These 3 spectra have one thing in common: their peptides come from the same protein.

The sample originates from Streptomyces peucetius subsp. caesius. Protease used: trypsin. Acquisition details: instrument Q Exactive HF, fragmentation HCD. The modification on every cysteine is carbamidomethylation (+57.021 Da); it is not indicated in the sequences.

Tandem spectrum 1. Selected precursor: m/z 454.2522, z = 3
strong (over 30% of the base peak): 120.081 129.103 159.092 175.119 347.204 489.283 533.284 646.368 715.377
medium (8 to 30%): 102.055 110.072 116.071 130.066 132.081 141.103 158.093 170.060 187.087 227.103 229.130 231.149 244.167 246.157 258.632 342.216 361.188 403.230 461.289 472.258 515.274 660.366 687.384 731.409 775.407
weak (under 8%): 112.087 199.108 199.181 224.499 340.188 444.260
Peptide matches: {"KNVFPELWTAR": "near certain, 99%"}
Fragment ions: y4+ at 533.284, imm W at 159.092, y3+ at 347.204, y1+ at 175.119, b4+ at 489.283, imm F at 120.081, y5+ at 646.368, b6+ at 715.377, y4-NH3++ at 258.632, int PE at 227.103, y2+ at 246.157, y1-NH3+ at 158.093, b4-NH3+ at 472.258, b3+ at 342.216, imm E at 102.055, int NVF at 361.188, a6+ at 687.384, a4+ at 461.289, y2-NH3+ at 229.130, y6+ at 775.407, y4-H2O+ at 515.274, int PE-CO at 199.108, int PEL at 340.188, imm R-NH3 at 112.087

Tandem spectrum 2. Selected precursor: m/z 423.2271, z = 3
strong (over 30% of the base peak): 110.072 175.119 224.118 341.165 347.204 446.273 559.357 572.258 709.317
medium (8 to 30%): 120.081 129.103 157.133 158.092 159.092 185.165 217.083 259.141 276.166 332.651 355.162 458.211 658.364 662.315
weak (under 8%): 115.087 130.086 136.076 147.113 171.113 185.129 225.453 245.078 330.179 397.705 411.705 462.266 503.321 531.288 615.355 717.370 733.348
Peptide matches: {"WRNDHLVATR": "near certain, 99%"}
Fragment ions: y4+ at 446.273, imm H at 110.072, y1+ at 175.119, b4+ at 572.258, y3+ at 347.204, b5+ at 709.317, y5+ at 559.357, b5++ at 355.162, y2-NH3+ at 259.141, imm W at 159.092, y1-NH3+ at 158.092, y2+ at 276.166, b6++ at 411.705, y3-NH3+ at 330.179, int VA at 171.113

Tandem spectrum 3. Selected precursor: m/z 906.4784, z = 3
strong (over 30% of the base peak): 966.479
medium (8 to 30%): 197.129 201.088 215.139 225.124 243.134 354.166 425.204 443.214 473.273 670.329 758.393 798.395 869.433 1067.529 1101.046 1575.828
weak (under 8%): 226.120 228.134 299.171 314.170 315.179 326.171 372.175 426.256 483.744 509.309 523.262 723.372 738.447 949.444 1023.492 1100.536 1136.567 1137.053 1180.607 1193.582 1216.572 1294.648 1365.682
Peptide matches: {"ELEALNASWKPIANLTPAQFNAYR": "near certain, 99%"}
Fragment ions: y8+ at 966.479, y14+ at 1575.828, y9+ at 1067.529, a2+ at 215.139, b4-H2O+ at 425.204, b3-H2O+ at 354.166, int EA at 201.088, b2+ at 243.134, b2-H2O+ at 225.124, b6+ at 670.329, y6+ at 798.395, y7+ at 869.433, b4+ at 443.214, y8++ at 483.744, b3+ at 372.175, int LEA at 314.170, b7-H2O+ at 723.372, y10+ at 1180.607, y11+ at 1294.648, int WK at 315.179, y12+ at 1365.682, y4+ at 523.262, int PIANL at 509.309, int LN at 228.134, int ALN at 299.171, y8-NH3+ at 949.444

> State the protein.
Tryptophan 2,3-dioxygenase (kynA, A0ABY6I8Y1).

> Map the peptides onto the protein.
ELEALNASWKPIANLTPAQFNAYR (85-108), WRNDHLVATR (226-235), KNVFPELWTAR (259-269).

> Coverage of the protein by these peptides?
The coverage comes to 45 of 272 residues, or 17%.